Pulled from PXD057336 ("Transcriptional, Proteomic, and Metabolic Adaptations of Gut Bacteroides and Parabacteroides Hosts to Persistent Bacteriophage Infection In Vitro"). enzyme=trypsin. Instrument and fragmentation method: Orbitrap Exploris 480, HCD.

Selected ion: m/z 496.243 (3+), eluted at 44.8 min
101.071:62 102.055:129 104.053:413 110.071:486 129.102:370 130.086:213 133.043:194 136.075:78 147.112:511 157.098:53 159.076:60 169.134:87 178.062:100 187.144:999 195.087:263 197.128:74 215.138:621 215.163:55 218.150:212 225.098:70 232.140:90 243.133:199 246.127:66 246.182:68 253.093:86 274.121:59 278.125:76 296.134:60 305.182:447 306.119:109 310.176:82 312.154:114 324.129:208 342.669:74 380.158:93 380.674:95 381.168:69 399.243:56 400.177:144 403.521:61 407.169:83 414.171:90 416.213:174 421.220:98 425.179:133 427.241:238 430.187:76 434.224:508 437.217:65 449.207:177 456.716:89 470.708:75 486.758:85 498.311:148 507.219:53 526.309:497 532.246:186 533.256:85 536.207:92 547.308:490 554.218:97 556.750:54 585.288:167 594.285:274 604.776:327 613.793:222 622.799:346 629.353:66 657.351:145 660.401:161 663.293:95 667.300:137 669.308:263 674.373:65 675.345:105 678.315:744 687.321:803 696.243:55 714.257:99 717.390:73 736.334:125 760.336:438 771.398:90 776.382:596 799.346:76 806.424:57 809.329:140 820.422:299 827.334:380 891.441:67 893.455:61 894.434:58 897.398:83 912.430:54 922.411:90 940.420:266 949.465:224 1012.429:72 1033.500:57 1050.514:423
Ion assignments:
147.112	y_1 +K
218.150	y_2 +A
305.182	y_3 +S
434.224	y_4 +E
547.308	y_5 +I
820.422	y_7 +C(cam)L
949.465	y_8 +E
1050.514	y_9 +T
594.285	y_10^2+ +H
622.799	y_11^2+ +G
687.321	y_12^2+ +E
243.133	b_2 +IE
437.217	b_4 +GH
667.300	b_6 +TE
827.334	b_7 +C(cam)
414.171	b_7^2+
940.420	b_8 +L
470.708	b_8^2+
129.102	y_1-H2O
130.086	y_1-NH3
416.213	y_4-H2O
585.288	y_10-H2O^2+
613.793	y_11-H2O^2+
678.315	y_12-H2O^2+
809.329	b_7-H2O
922.411	b_8-H2O
215.138	a_2
159.076	internal SA
195.087	internal GH
246.127	internal C(cam)L-CO
274.121	internal C(cam)L
278.125	internal GHT-H2O
296.134	internal GHT
306.119	internal EGH-H2O
324.129	internal EGH
425.179	internal EGHT
102.055	imm. E
110.071	imm. H
133.043	imm. C(cam)
Sequence: IEGHTEC(cam)LIESAK - 99%
Mods: carbamidomethylation on C7
Share of listed intensity explained: 55%
Protein match: YtxH domain-containing protein (DW712_04500, A0A139KM07)
Precursor neutral mass: 1485.707 Da
Order not fixed by the main ion series: none
Probable co-eluting peptide: NRGVVMNPVDHPMGGGEGR, 4+, precursor 495.49. Ions: y_2 232.140, b_4 427.241, b_5 526.309, y_6 532.246, b_6 657.351, y_8 760.336, y_9 897.398, y_10 1012.429